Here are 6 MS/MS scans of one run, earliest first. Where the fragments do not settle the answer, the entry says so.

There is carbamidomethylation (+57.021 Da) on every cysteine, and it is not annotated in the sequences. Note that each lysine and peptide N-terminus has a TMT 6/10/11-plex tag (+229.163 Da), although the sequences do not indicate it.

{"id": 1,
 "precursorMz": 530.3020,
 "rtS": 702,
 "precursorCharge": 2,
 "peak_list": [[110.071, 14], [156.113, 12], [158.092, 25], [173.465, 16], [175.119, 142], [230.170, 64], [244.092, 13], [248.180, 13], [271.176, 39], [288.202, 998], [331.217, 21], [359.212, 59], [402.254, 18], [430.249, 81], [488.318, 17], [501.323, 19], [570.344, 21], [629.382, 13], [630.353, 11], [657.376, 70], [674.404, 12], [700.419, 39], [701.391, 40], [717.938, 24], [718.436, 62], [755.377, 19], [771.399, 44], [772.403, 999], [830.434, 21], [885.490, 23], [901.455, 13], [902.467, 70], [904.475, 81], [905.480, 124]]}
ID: EAVQDIR
Confidence in the match: 70%
Not ruled out: none of these (30%)
Assigned peaks: b5 (772.403); y2 (288.202); y1 (175.119); b2 (430.249); b4 (657.376); intact tag (230.170); b1 (359.212); y6 (701.391); y2-NH3 (271.176); y1-NH3 (158.092); b6 (885.490); a1 (331.217); a3 (501.323); b5-NH3 (755.377); a2 (402.254); internal QD (244.092); a4 (629.382); y5 (630.353)

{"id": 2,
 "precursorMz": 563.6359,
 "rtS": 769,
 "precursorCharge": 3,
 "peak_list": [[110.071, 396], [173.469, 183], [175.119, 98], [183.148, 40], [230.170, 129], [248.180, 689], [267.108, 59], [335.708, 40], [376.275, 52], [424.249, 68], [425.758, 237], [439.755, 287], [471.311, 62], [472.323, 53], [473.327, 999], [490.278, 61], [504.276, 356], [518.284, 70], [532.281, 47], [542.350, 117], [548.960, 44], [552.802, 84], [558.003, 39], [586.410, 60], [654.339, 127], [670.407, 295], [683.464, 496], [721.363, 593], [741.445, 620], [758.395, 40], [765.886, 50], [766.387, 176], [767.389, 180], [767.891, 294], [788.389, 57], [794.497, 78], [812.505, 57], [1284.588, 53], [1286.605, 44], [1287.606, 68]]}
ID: none found
Seems to contain ions of: AVAAQAHEPIPK (3+, m/z 564.01): y1 (376.275); b3 (471.311); y2 (473.327); b4 (542.350); y3 (586.410); b5 (670.407); y4 (683.464); b6 (741.445); y5 (812.505)

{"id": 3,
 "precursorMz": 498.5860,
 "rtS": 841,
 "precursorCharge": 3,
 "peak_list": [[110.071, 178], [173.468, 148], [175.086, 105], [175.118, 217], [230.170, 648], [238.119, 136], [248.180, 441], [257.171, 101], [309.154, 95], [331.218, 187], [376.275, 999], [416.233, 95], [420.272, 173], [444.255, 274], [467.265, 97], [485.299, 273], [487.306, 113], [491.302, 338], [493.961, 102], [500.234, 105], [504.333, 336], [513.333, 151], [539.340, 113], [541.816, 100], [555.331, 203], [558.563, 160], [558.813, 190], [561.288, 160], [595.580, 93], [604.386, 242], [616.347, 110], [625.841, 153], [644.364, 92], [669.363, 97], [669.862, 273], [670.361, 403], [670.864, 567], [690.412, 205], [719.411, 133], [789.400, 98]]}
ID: not identified

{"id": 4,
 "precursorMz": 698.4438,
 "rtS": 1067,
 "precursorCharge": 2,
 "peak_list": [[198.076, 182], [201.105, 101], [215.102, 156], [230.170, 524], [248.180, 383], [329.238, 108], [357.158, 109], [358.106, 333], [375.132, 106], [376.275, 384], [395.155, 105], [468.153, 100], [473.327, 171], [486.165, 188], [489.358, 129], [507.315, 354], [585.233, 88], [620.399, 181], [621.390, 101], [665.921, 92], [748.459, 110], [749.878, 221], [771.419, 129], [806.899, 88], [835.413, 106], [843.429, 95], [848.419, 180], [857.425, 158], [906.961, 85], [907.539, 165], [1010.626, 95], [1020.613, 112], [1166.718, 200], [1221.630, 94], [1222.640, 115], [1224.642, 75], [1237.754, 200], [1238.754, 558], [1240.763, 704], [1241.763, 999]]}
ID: GVIHRDIK
Confidence in the match: 45%
Not ruled out: none of these (55%)
Assigned peaks: intact tag (230.170); y1 (376.275); y2 (489.358); b7 (1020.613); y6 (1010.626)

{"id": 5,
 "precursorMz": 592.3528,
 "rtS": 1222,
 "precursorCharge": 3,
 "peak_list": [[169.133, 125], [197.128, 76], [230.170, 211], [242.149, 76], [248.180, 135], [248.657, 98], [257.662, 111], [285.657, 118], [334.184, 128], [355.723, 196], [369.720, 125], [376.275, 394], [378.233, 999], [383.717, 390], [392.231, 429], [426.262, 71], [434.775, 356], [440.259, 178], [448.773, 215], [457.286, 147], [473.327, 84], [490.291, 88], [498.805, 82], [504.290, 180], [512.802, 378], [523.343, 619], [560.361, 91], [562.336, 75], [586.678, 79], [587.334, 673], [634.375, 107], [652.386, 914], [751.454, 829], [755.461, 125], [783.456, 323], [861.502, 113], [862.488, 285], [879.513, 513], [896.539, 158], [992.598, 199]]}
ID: no confident match

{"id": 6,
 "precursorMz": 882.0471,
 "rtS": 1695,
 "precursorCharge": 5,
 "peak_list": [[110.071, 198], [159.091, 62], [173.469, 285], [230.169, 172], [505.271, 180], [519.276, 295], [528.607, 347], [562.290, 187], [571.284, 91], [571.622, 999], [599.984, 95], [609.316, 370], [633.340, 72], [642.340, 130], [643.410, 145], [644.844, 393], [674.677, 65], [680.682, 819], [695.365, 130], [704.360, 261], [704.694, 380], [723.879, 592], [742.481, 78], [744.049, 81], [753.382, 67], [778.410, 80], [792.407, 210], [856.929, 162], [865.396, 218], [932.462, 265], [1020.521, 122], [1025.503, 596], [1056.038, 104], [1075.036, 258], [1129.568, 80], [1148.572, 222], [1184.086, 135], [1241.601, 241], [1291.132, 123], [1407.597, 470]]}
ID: unidentified

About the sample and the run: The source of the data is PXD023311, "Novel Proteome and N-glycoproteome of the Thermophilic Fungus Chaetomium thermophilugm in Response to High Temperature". In terms of species, the sample is from Thermochaetoides thermophila. The sample: strain: CGMCC 3.17990; material: mycelium; medium: CCM medium; time: 3 days growth; temperature: 30, 50 and 55 °C mixed in one TMT set; fraction: 3. Protease: trypsin. Acquired on Q Exactive Plus with HCD.